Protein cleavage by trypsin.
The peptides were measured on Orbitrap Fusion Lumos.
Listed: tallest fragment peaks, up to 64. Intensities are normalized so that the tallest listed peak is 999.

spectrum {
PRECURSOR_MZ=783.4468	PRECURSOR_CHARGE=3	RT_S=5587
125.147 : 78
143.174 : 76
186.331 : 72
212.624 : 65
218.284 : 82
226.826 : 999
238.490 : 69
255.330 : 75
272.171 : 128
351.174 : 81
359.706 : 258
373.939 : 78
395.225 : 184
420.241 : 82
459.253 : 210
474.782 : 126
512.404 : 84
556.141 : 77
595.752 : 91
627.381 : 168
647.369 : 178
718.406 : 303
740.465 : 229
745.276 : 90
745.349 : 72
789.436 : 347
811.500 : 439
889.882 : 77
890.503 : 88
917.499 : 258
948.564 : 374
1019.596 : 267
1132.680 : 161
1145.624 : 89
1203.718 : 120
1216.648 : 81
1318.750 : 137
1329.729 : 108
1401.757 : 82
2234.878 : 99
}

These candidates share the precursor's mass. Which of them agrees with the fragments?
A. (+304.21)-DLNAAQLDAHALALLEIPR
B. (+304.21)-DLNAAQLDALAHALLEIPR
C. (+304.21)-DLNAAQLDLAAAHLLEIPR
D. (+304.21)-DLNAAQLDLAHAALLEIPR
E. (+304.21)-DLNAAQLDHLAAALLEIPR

Answer: B
How many b and y ions does each candidate match? 14 for A, 17 for B, 15 for C, 14 for D and 12 for E.

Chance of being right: 0.99
Ions assigned:
| m/z | ion |
|---|---|
| 272.171 | y2 |
| 420.241 | b1 |
| 474.782 | y8++ |
| 627.381 | y5 |
| 647.369 | b3 |
| 718.406 | b4 |
| 740.465 | y6 |
| 789.436 | b5 |
| 811.500 | y7 |
| 917.499 | b6 |
| 948.564 | y8 |
| 1019.596 | y9 |
| 1132.680 | y10 |
| 1203.718 | y11 |
| 1216.648 | b9 |
| 1318.750 | y12 |
| 1329.729 | b10 |